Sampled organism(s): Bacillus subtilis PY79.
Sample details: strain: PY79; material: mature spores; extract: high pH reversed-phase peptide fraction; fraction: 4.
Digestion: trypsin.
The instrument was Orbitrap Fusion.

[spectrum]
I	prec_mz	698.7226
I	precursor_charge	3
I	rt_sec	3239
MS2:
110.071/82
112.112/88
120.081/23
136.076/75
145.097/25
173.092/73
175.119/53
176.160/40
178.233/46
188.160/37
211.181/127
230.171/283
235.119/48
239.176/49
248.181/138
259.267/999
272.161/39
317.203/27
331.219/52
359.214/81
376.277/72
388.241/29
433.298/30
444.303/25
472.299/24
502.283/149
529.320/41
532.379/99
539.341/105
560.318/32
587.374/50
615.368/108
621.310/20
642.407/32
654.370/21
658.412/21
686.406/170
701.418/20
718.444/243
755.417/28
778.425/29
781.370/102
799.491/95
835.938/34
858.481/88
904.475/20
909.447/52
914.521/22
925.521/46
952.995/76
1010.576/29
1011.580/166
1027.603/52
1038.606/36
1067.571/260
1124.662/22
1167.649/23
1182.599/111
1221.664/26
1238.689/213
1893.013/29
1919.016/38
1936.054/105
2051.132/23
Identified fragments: 175.119: y1 +R, 532.379: y2 +K[TMT6plex], 331.219: y3^2+ +E, 718.444: y4 +G, 1067.571: y7 +YAD, 1182.599: y8 +N[Deamidated], 317.203: b1 +[TMT6plex]-S, 388.241: b2 +A, 502.283: b3 +N, 615.368: b4 +I, 686.406: b5 +A, 799.491: b6 +L, 1027.603: b8 +IN[Deamidated], 701.418: y4-17, 1010.576: b8-17, 587.374: a4, 658.412: a5, 136.076: immonium Y, 230.171: cleaved tag
Possible identities:
- [TMT6plex]-SANIALIN[Deamidated]YADGEK[TMT6plex]R - 0.99
PTMs: a TMT 6/10/11-plex tag on the N-terminus, deamidation on N8 and a TMT 6/10/11-plex tag on K14
Calculated mass: 2093.1523 Da
Mass error: -3.0 ppm
Bond coverage: 12 of 14
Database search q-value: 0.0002
Protein: Large ribosomal subunit protein uL2 (rplB, P42919)
Residues: 88-102
Protein's organism: Bacillus subtilis
Order not fixed by the main ion series: Y9-D11